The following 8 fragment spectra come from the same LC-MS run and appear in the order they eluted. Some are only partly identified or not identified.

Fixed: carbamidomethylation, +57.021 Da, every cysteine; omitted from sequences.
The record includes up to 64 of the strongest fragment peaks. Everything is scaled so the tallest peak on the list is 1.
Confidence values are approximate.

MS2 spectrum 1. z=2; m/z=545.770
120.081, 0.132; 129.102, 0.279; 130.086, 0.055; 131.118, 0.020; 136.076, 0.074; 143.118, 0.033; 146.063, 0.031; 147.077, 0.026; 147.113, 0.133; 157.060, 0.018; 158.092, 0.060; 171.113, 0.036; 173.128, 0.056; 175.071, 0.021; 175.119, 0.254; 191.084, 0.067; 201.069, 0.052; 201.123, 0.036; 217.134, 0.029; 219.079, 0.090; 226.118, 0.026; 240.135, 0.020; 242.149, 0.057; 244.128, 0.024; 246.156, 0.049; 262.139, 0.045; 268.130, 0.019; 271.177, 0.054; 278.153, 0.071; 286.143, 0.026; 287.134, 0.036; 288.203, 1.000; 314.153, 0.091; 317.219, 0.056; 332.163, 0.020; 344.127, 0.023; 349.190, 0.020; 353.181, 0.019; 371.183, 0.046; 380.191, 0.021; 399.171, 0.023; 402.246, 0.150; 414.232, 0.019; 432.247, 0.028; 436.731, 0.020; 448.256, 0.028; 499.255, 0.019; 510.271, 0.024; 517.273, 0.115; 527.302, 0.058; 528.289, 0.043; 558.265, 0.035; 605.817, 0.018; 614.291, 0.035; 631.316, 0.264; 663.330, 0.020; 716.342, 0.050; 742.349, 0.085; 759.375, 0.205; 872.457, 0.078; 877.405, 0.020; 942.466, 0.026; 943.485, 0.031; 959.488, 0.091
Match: MSLQNN[Deamidated]GVAR
Reliability: 99%
Bonds covered: 8 of 9; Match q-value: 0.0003; Protein's organism: Dicentrarchus labrax; Precursor neutral mass: 1089.525 Da; Residues the ladder does not order: G7-V8
Fragment matches:
120.081, 0.132 [unassigned]; 129.102, 0.279 [unassigned]; 130.086, 0.055 [unassigned]; 131.118, 0.020 [unassigned]; 136.076, 0.074 [unassigned]; 143.118, 0.033 [unassigned]; 146.063, 0.031 [unassigned]; 147.077, 0.026 [unassigned]; 147.113, 0.133 [unassigned]; 157.060, 0.018 [unassigned]; 158.092, 0.060 [y1-NH3]; 171.113, 0.036 [unassigned]; 173.128, 0.056 [unassigned]; 175.071, 0.021 [unassigned]; 175.119, 0.254 [y1]; 191.084, 0.067 [a2]; 201.069, 0.052 [b2-H2O]; 201.123, 0.036 [unassigned]; 217.134, 0.029 [unassigned]; 219.079, 0.090 [b2]; 226.118, 0.026 [unassigned]; 240.135, 0.020 [unassigned]; 242.149, 0.057 [unassigned]; 244.128, 0.024 [unassigned]; 246.156, 0.049 [y2]; 262.139, 0.045 [unassigned]; 268.130, 0.019 [unassigned]; 271.177, 0.054 [unassigned]; 278.153, 0.071 [unassigned]; 286.143, 0.026 [unassigned]; 287.134, 0.036 [unassigned]; 288.203, 1.000 [unassigned]; 314.153, 0.091 [b3-H2O]; 317.219, 0.056 [unassigned]; 332.163, 0.020 [b3]; 344.127, 0.023 [unassigned]; 349.190, 0.020 [unassigned]; 353.181, 0.019 [unassigned]; 371.183, 0.046 [unassigned]; 380.191, 0.021 [y7^2]; 399.171, 0.023 [unassigned]; 402.246, 0.150 [y4]; 414.232, 0.019 [unassigned]; 432.247, 0.028 [unassigned]; 436.731, 0.020 [y8^2]; 448.256, 0.028 [unassigned]; 499.255, 0.019 [unassigned]; 510.271, 0.024 [unassigned]; 517.273, 0.115 [y5]; 527.302, 0.058 [unassigned]; 528.289, 0.043 [unassigned]; 558.265, 0.035 [unassigned]; 605.817, 0.018 [unassigned]; 614.291, 0.035 [y6-NH3]; 631.316, 0.264 [y6]; 663.330, 0.020 [unassigned]; 716.342, 0.050 [unassigned]; 742.349, 0.085 [y7-NH3]; 759.375, 0.205 [y7]; 872.457, 0.078 [y8]; 877.405, 0.020 [unassigned]; 942.466, 0.026 [y9-NH3]; 943.485, 0.031 [unassigned]; 959.488, 0.091 [y9]

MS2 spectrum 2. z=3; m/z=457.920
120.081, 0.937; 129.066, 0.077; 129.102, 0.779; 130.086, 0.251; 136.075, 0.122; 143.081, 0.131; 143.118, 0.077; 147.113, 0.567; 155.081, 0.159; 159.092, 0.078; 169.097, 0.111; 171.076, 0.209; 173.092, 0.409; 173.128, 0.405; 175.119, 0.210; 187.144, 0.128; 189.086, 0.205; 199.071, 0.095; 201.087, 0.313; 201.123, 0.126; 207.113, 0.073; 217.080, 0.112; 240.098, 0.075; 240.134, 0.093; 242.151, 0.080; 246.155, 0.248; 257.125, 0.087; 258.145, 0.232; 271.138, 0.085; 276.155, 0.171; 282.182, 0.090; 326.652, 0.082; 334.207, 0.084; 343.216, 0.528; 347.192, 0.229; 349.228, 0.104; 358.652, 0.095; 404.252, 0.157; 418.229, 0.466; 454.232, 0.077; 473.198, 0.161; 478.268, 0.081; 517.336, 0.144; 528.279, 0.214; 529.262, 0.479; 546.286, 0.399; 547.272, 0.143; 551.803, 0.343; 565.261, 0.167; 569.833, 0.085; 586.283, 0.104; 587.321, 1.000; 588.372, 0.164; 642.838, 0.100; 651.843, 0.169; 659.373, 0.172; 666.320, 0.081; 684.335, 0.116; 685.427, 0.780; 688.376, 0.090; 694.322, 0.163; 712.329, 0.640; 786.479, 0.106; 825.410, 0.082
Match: N[Deamidated]TQQLTPAIKEK
Reliability: 90%
Bonds covered: 9 of 11; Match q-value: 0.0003; Precursor neutral mass: 1370.738 Da; Residues the ladder does not order: N1-T2
Fragment matches:
120.081, 0.937 [unassigned]; 129.066, 0.077 [unassigned]; 129.102, 0.779 [y1-H2O]; 130.086, 0.251 [y1-NH3]; 136.075, 0.122 [unassigned]; 143.081, 0.131 [unassigned]; 143.118, 0.077 [unassigned]; 147.113, 0.567 [y1]; 155.081, 0.159 [unassigned]; 159.092, 0.078 [unassigned]; 169.097, 0.111 [unassigned]; 171.076, 0.209 [unassigned]; 173.092, 0.409 [unassigned]; 173.128, 0.405 [unassigned]; 175.119, 0.210 [unassigned]; 187.144, 0.128 [unassigned]; 189.086, 0.205 [a2]; 199.071, 0.095 [b2-H2O]; 201.087, 0.313 [unassigned]; 201.123, 0.126 [unassigned]; 207.113, 0.073 [unassigned]; 217.080, 0.112 [b2]; 240.098, 0.075 [unassigned]; 240.134, 0.093 [unassigned]; 242.151, 0.080 [unassigned]; 246.155, 0.248 [unassigned]; 257.125, 0.087 [unassigned]; 258.145, 0.232 [y2-H2O]; 271.138, 0.085 [unassigned]; 276.155, 0.171 [y2]; 282.182, 0.090 [int(PAI)]; 326.652, 0.082 [unassigned]; 334.207, 0.084 [y6-H2O^2]; 343.216, 0.528 [y6^2]; 347.192, 0.229 [unassigned]; 349.228, 0.104 [unassigned]; 358.652, 0.095 [unassigned]; 404.252, 0.157 [y3]; 418.229, 0.466 [unassigned]; 454.232, 0.077 [unassigned]; 473.198, 0.161 [b4]; 478.268, 0.081 [unassigned]; 517.336, 0.144 [y4]; 528.279, 0.214 [unassigned]; 529.262, 0.479 [unassigned]; 546.286, 0.399 [unassigned]; 547.272, 0.143 [unassigned]; 551.803, 0.343 [unassigned]; 565.261, 0.167 [unassigned]; 569.833, 0.085 [y10-NH3^2]; 586.283, 0.104 [b5]; 587.321, 1.000 [unassigned]; 588.372, 0.164 [y5]; 642.838, 0.100 [unassigned]; 651.843, 0.169 [unassigned]; 659.373, 0.172 [unassigned]; 666.320, 0.081 [unassigned]; 684.335, 0.116 [unassigned]; 685.427, 0.780 [y6]; 688.376, 0.090 [unassigned]; 694.322, 0.163 [unassigned]; 712.329, 0.640 [unassigned]; 786.479, 0.106 [y7]; 825.410, 0.082 [unassigned]

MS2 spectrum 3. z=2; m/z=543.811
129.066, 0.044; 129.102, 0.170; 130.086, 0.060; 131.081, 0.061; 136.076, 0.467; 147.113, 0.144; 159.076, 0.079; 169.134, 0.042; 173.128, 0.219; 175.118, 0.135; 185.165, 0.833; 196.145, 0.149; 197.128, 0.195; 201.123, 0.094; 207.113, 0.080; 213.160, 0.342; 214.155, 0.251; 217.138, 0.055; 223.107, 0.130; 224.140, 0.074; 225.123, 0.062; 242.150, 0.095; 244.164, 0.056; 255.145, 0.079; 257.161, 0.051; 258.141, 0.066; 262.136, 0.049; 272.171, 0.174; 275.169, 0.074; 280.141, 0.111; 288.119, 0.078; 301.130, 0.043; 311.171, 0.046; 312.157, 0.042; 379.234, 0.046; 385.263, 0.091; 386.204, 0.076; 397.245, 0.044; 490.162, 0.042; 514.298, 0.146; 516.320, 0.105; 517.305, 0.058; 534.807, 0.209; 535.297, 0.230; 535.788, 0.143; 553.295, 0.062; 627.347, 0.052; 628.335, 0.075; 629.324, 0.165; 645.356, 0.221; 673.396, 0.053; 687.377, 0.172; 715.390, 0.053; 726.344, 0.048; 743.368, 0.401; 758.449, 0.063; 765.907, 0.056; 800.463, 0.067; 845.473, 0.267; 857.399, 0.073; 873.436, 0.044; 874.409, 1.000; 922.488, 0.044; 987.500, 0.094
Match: QLSIQLQ[Deamidated]QK
Reliability: 65%
Not ruled out: QLSIQ[Deamidated]LQQK, probability 30%
Too few site-determining ions to place the modification firmly.
Precursor neutral mass: 1085.607 Da
Fragment matches for the leading candidate:
129.066, 0.044 [unassigned]; 129.102, 0.170 [y1-H2O]; 130.086, 0.060 [y1-NH3]; 131.081, 0.061 [unassigned]; 136.076, 0.467 [unassigned]; 147.113, 0.144 [y1]; 159.076, 0.079 [unassigned]; 169.134, 0.042 [unassigned]; 173.128, 0.219 [unassigned]; 175.118, 0.135 [unassigned]; 185.165, 0.833 [unassigned]; 196.145, 0.149 [unassigned]; 197.128, 0.195 [unassigned]; 201.123, 0.094 [unassigned]; 207.113, 0.080 [unassigned]; 213.160, 0.342 [unassigned]; 214.155, 0.251 [a2]; 217.138, 0.055 [unassigned]; 223.107, 0.130 [unassigned]; 224.140, 0.074 [b2-H2O]; 225.123, 0.062 [b2-NH3]; 242.150, 0.095 [b2]; 244.164, 0.056 [unassigned]; 255.145, 0.079 [unassigned]; 257.161, 0.051 [y2-H2O]; 258.141, 0.066 [y2-NH3]; 262.136, 0.049 [unassigned]; 272.171, 0.174 [unassigned]; 275.169, 0.074 [y2]; 280.141, 0.111 [unassigned]; 288.119, 0.078 [unassigned]; 301.130, 0.043 [unassigned]; 311.171, 0.046 [b3-H2O]; 312.157, 0.042 [b3-NH3]; 379.234, 0.046 [unassigned]; 385.263, 0.091 [unassigned]; 386.204, 0.076 [y3-H2O]; 397.245, 0.044 [unassigned]; 490.162, 0.042 [unassigned]; 514.298, 0.146 [unassigned]; 516.320, 0.105 [unassigned]; 517.305, 0.058 [unassigned]; 534.807, 0.209 [precursor-H2O^2]; 535.297, 0.230 [precursor-NH3^2]; 535.788, 0.143 [unassigned]; 553.295, 0.062 [b5-NH3]; 627.347, 0.052 [unassigned]; 628.335, 0.075 [y5-NH3]; 629.324, 0.165 [unassigned]; 645.356, 0.221 [y5]; 673.396, 0.053 [unassigned]; 687.377, 0.172 [unassigned]; 715.390, 0.053 [unassigned]; 726.344, 0.048 [unassigned]; 743.368, 0.401 [unassigned]; 758.449, 0.063 [unassigned]; 765.907, 0.056 [unassigned]; 800.463, 0.067 [unassigned]; 845.473, 0.267 [y7]; 857.399, 0.073 [unassigned]; 873.436, 0.044 [unassigned]; 874.409, 1.000 [unassigned]; 922.488, 0.044 [unassigned]; 987.500, 0.094 [unassigned]

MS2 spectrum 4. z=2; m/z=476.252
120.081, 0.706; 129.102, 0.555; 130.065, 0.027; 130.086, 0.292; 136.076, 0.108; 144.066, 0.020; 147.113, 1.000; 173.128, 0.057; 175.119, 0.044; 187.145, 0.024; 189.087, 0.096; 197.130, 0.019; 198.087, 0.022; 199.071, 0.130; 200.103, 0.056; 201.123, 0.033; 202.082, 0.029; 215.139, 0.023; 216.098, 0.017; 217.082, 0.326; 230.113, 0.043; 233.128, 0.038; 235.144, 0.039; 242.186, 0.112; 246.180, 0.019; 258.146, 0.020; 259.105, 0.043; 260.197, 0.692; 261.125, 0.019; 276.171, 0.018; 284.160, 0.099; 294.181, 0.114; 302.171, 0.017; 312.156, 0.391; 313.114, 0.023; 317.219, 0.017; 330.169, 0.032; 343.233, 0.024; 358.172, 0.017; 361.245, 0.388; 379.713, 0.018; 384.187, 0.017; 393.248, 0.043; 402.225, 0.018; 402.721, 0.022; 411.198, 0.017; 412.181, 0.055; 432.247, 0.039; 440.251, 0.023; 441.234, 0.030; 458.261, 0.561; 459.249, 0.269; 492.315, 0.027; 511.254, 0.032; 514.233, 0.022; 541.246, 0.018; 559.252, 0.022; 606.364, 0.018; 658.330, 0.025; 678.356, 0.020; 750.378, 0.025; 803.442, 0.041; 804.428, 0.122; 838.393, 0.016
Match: FN[Ammonia-loss]TNVVFK
Reliability: 40%
Not ruled out: something else, probability 60%
Precursor neutral mass: 950.489 Da
Fragment matches:
120.081, 0.706 [immonium F]; 129.102, 0.555 [y1-H2O]; 130.065, 0.027 [unassigned]; 130.086, 0.292 [y1-NH3]; 136.076, 0.108 [unassigned]; 144.066, 0.020 [unassigned]; 147.113, 1.000 [y1]; 173.128, 0.057 [unassigned]; 175.119, 0.044 [unassigned]; 187.145, 0.024 [unassigned]; 189.087, 0.096 [unassigned]; 197.130, 0.019 [unassigned]; 198.087, 0.022 [unassigned]; 199.071, 0.130 [unassigned]; 200.103, 0.056 [unassigned]; 201.123, 0.033 [unassigned]; 202.082, 0.029 [unassigned]; 215.139, 0.023 [unassigned]; 216.098, 0.017 [unassigned]; 217.082, 0.326 [unassigned]; 230.113, 0.043 [unassigned]; 233.128, 0.038 [unassigned]; 235.144, 0.039 [unassigned]; 242.186, 0.112 [unassigned]; 246.180, 0.019 [unassigned]; 258.146, 0.020 [unassigned]; 259.105, 0.043 [unassigned]; 260.197, 0.692 [unassigned]; 261.125, 0.019 [unassigned]; 276.171, 0.018 [y2-H2O]; 284.160, 0.099 [unassigned]; 294.181, 0.114 [y2]; 302.171, 0.017 [unassigned]; 312.156, 0.391 [unassigned]; 313.114, 0.023 [int(N[Ammonia-loss]TN)]; 317.219, 0.017 [unassigned]; 330.169, 0.032 [unassigned]; 343.233, 0.024 [unassigned]; 358.172, 0.017 [unassigned]; 361.245, 0.388 [unassigned]; 379.713, 0.018 [unassigned]; 384.187, 0.017 [unassigned]; 393.248, 0.043 [y3]; 402.225, 0.018 [unassigned]; 402.721, 0.022 [y7^2]; 411.198, 0.017 [unassigned]; 412.181, 0.055 [int(N[Ammonia-loss]TNV)]; 432.247, 0.039 [unassigned]; 440.251, 0.023 [unassigned]; 441.234, 0.030 [unassigned]; 458.261, 0.561 [unassigned]; 459.249, 0.269 [unassigned]; 492.315, 0.027 [y4]; 511.254, 0.032 [unassigned]; 514.233, 0.022 [unassigned]; 541.246, 0.018 [b5-H2O]; 559.252, 0.022 [b5]; 606.364, 0.018 [y5]; 658.330, 0.025 [b6]; 678.356, 0.020 [unassigned]; 750.378, 0.025 [unassigned]; 803.442, 0.041 [unassigned]; 804.428, 0.122 [y7]; 838.393, 0.016 [unassigned]

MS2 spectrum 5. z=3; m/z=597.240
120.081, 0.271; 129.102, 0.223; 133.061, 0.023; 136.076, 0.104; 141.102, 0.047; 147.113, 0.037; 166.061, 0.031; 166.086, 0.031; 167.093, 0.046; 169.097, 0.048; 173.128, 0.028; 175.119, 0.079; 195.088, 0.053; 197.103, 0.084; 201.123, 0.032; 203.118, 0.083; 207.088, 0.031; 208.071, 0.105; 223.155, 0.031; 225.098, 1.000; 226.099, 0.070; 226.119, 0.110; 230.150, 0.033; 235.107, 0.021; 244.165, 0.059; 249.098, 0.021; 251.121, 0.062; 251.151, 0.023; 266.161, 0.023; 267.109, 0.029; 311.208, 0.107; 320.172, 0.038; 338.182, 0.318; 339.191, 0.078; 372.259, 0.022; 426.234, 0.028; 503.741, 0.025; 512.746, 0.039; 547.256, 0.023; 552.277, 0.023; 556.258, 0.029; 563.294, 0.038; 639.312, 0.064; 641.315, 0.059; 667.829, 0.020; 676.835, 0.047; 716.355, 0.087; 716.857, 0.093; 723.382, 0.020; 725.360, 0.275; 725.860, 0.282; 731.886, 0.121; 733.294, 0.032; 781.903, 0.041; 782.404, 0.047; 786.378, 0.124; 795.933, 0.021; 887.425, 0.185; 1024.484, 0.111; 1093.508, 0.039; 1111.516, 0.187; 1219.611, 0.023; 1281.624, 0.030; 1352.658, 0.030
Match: FMEHFYCFHGHMF
Reliability: 35%
Not ruled out: YGGCMGNQNNFENER, probability 5%; something else, probability 60%
Another sequence also explains some of the peaks.
Precursor neutral mass: 1788.698 Da
Fragment matches for the leading candidate:
120.081, 0.271 [immonium F]; 129.102, 0.223 [unassigned]; 133.061, 0.023 [unassigned]; 136.076, 0.104 [immonium Y]; 141.102, 0.047 [unassigned]; 147.113, 0.037 [unassigned]; 166.061, 0.031 [unassigned]; 166.086, 0.031 [y1]; 167.093, 0.046 [unassigned]; 169.097, 0.048 [unassigned]; 173.128, 0.028 [unassigned]; 175.119, 0.079 [unassigned]; 195.088, 0.053 [unassigned]; 197.103, 0.084 [unassigned]; 201.123, 0.032 [unassigned]; 203.118, 0.083 [unassigned]; 207.088, 0.031 [unassigned]; 208.071, 0.105 [unassigned]; 223.155, 0.031 [unassigned]; 225.098, 1.000 [unassigned]; 226.099, 0.070 [unassigned]; 226.119, 0.110 [unassigned]; 230.150, 0.033 [unassigned]; 235.107, 0.021 [unassigned]; 244.165, 0.059 [unassigned]; 249.098, 0.021 [unassigned]; 251.121, 0.062 [a2]; 251.151, 0.023 [unassigned]; 266.161, 0.023 [unassigned]; 267.109, 0.029 [unassigned]; 311.208, 0.107 [unassigned]; 320.172, 0.038 [unassigned]; 338.182, 0.318 [unassigned]; 339.191, 0.078 [unassigned]; 372.259, 0.022 [unassigned]; 426.234, 0.028 [unassigned]; 503.741, 0.025 [unassigned]; 512.746, 0.039 [unassigned]; 547.256, 0.023 [unassigned]; 552.277, 0.023 [unassigned]; 556.258, 0.029 [unassigned]; 563.294, 0.038 [unassigned]; 639.312, 0.064 [unassigned]; 641.315, 0.059 [unassigned]; 667.829, 0.020 [unassigned]; 676.835, 0.047 [unassigned]; 716.355, 0.087 [unassigned]; 716.857, 0.093 [unassigned]; 723.382, 0.020 [unassigned]; 725.360, 0.275 [unassigned]; 725.860, 0.282 [unassigned]; 731.886, 0.121 [unassigned]; 733.294, 0.032 [unassigned]; 781.903, 0.041 [unassigned]; 782.404, 0.047 [unassigned]; 786.378, 0.124 [unassigned]; 795.933, 0.021 [unassigned]; 887.425, 0.185 [unassigned]; 1024.484, 0.111 [unassigned]; 1093.508, 0.039 [unassigned]; 1111.516, 0.187 [unassigned]; 1219.611, 0.023 [unassigned]; 1281.624, 0.030 [unassigned]; 1352.658, 0.030 [unassigned]

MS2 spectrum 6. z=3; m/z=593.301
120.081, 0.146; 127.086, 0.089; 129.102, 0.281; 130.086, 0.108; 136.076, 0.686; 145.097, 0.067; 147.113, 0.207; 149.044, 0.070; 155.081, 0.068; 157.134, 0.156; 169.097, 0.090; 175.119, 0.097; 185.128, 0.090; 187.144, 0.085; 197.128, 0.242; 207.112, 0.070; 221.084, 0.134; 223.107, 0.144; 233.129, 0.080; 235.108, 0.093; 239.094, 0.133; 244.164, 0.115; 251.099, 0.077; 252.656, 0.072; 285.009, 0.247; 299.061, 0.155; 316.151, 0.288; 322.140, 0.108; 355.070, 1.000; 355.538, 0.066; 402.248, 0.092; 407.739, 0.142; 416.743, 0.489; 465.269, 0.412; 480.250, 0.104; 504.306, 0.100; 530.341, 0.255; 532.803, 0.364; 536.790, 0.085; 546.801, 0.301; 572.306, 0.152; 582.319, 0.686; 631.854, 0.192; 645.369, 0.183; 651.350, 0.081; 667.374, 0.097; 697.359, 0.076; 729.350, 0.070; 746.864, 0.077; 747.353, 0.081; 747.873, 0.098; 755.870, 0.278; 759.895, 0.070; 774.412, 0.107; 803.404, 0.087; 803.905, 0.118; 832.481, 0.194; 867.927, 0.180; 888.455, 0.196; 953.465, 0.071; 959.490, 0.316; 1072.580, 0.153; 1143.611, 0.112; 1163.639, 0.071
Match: ATLS[Dehydrated]QRLEDMYNQVK
Reliability: 10%
Not ruled out: ATLSQRLED[Dehydrated]MYNQVK, probability 10%; ATLSQRLE[Dehydrated]DMYNQVK, probability 5%; AT[Dehydrated]LSQRLEDMYNQVK, probability 5%; something else, probability 70%
Too few site-determining ions to place the modification firmly.
Precursor neutral mass: 1776.881 Da
Fragment matches for the leading candidate:
120.081, 0.146 [unassigned]; 127.086, 0.089 [unassigned]; 129.102, 0.281 [y1-H2O]; 130.086, 0.108 [y1-NH3]; 136.076, 0.686 [immonium Y]; 145.097, 0.067 [a2]; 147.113, 0.207 [y1]; 149.044, 0.070 [unassigned]; 155.081, 0.068 [b2-H2O]; 157.134, 0.156 [unassigned]; 169.097, 0.090 [unassigned]; 175.119, 0.097 [unassigned]; 185.128, 0.090 [unassigned]; 187.144, 0.085 [unassigned]; 197.128, 0.242 [unassigned]; 207.112, 0.070 [unassigned]; 221.084, 0.134 [unassigned]; 223.107, 0.144 [unassigned]; 233.129, 0.080 [unassigned]; 235.108, 0.093 [unassigned]; 239.094, 0.133 [unassigned]; 244.164, 0.115 [unassigned]; 251.099, 0.077 [unassigned]; 252.656, 0.072 [unassigned]; 285.009, 0.247 [unassigned]; 299.061, 0.155 [unassigned]; 316.151, 0.288 [unassigned]; 322.140, 0.108 [unassigned]; 355.070, 1.000 [unassigned]; 355.538, 0.066 [unassigned]; 402.248, 0.092 [unassigned]; 407.739, 0.142 [unassigned]; 416.743, 0.489 [unassigned]; 465.269, 0.412 [unassigned]; 480.250, 0.104 [unassigned]; 504.306, 0.100 [unassigned]; 530.341, 0.255 [unassigned]; 532.803, 0.364 [unassigned]; 536.790, 0.085 [unassigned]; 546.801, 0.301 [unassigned]; 572.306, 0.152 [unassigned]; 582.319, 0.686 [unassigned]; 631.854, 0.192 [unassigned]; 645.369, 0.183 [unassigned]; 651.350, 0.081 [y5]; 667.374, 0.097 [unassigned]; 697.359, 0.076 [unassigned]; 729.350, 0.070 [unassigned]; 746.864, 0.077 [y12^2]; 747.353, 0.081 [unassigned]; 747.873, 0.098 [unassigned]; 755.870, 0.278 [unassigned]; 759.895, 0.070 [unassigned]; 774.412, 0.107 [unassigned]; 803.404, 0.087 [y13^2]; 803.905, 0.118 [y13^2 M+1]; 832.481, 0.194 [unassigned]; 867.927, 0.180 [unassigned]; 888.455, 0.196 [unassigned]; 953.465, 0.071 [unassigned]; 959.490, 0.316 [unassigned]; 1072.580, 0.153 [unassigned]; 1143.611, 0.112 [unassigned]; 1163.639, 0.071 [unassigned]

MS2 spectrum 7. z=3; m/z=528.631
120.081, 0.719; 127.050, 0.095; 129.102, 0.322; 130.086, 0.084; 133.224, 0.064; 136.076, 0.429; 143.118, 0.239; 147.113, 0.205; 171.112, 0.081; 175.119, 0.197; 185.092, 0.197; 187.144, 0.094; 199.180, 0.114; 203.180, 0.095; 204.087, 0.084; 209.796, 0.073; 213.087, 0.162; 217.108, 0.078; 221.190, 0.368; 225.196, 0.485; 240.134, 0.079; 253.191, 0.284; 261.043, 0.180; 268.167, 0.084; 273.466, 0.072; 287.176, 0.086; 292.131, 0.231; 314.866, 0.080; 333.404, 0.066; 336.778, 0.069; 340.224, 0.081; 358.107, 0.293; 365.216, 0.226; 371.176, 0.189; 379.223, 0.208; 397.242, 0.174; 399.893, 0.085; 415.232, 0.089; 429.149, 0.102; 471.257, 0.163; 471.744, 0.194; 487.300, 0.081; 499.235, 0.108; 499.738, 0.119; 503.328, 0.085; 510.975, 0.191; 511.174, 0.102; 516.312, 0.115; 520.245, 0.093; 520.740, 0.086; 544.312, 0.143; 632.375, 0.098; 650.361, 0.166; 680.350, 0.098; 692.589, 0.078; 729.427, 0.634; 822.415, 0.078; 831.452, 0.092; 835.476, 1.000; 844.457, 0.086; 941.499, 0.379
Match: [Delta:H(2)C(2)]-ILSGFVPDPESLKR
Reliability: 85%
Not ruled out: something else, probability 15%
Bonds covered: 10 of 13; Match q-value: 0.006; Precursor neutral mass: 1582.871 Da; Residues the ladder does not order: I1-L2, S11-K13
Fragment matches:
120.081, 0.719 [immonium F]; 127.050, 0.095 [unassigned]; 129.102, 0.322 [unassigned]; 130.086, 0.084 [unassigned]; 133.224, 0.064 [unassigned]; 136.076, 0.429 [unassigned]; 143.118, 0.239 [unassigned]; 147.113, 0.205 [unassigned]; 171.112, 0.081 [unassigned]; 175.119, 0.197 [y1]; 185.092, 0.197 [unassigned]; 187.144, 0.094 [unassigned]; 199.180, 0.114 [unassigned]; 203.180, 0.095 [unassigned]; 204.087, 0.084 [unassigned]; 209.796, 0.073 [unassigned]; 213.087, 0.162 [unassigned]; 217.108, 0.078 [unassigned]; 221.190, 0.368 [unassigned]; 225.196, 0.485 [a2]; 240.134, 0.079 [unassigned]; 253.191, 0.284 [b2]; 261.043, 0.180 [unassigned]; 268.167, 0.084 [unassigned]; 273.466, 0.072 [unassigned]; 287.176, 0.086 [unassigned]; 292.131, 0.231 [int(SGF)]; 314.866, 0.080 [unassigned]; 333.404, 0.066 [unassigned]; 336.778, 0.069 [unassigned]; 340.224, 0.081 [b3]; 358.107, 0.293 [unassigned]; 365.216, 0.226 [y6^2]; 371.176, 0.189 [unassigned]; 379.223, 0.208 [unassigned]; 397.242, 0.174 [b4]; 399.893, 0.085 [unassigned]; 415.232, 0.089 [unassigned]; 429.149, 0.102 [unassigned]; 471.257, 0.163 [y8^2]; 471.744, 0.194 [unassigned]; 487.300, 0.081 [unassigned]; 499.235, 0.108 [unassigned]; 499.738, 0.119 [unassigned]; 503.328, 0.085 [y4]; 510.975, 0.191 [unassigned]; 511.174, 0.102 [unassigned]; 516.312, 0.115 [unassigned]; 520.245, 0.093 [unassigned]; 520.740, 0.086 [unassigned]; 544.312, 0.143 [b5]; 632.375, 0.098 [y5]; 650.361, 0.166 [unassigned]; 680.350, 0.098 [unassigned]; 692.589, 0.078 [unassigned]; 729.427, 0.634 [y6]; 822.415, 0.078 [unassigned]; 831.452, 0.092 [unassigned]; 835.476, 1.000 [unassigned]; 844.457, 0.086 [y7]; 941.499, 0.379 [y8]

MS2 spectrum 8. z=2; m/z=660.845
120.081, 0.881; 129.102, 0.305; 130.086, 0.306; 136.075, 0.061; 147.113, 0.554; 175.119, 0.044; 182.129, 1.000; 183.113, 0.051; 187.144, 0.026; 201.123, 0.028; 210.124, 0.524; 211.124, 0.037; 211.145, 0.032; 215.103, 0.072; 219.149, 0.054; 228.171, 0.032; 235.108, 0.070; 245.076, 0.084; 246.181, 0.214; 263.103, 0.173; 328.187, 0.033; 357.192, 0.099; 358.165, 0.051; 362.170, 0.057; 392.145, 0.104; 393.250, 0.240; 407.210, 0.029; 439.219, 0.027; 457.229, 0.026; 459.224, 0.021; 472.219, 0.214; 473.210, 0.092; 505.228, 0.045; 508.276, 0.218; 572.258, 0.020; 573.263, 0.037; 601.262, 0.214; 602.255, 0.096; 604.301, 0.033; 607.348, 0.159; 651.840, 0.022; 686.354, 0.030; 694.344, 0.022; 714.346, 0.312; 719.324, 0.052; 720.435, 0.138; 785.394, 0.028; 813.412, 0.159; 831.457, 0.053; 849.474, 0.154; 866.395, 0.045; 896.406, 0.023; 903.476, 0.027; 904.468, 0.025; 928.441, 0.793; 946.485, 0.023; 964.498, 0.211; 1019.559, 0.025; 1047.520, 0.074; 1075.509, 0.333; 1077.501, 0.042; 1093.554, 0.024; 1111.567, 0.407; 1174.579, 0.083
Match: no confident match
Precursor neutral mass: 1319.675 Da

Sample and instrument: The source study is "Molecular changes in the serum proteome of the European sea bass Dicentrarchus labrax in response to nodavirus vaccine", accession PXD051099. Source species: Dicentrarchus labrax. The study characterises the serum proteome of European sea bass by shotgun proteomics and compares serum from fish vaccinated against red-spotted grouper nervous necrosis nodavirus (RGNNV) with serum from unvaccinated fish. Sample conditions: material: blood serum. Proteins were cut into peptides with trypsin. Mass spectrometer: Orbitrap Exploris 480.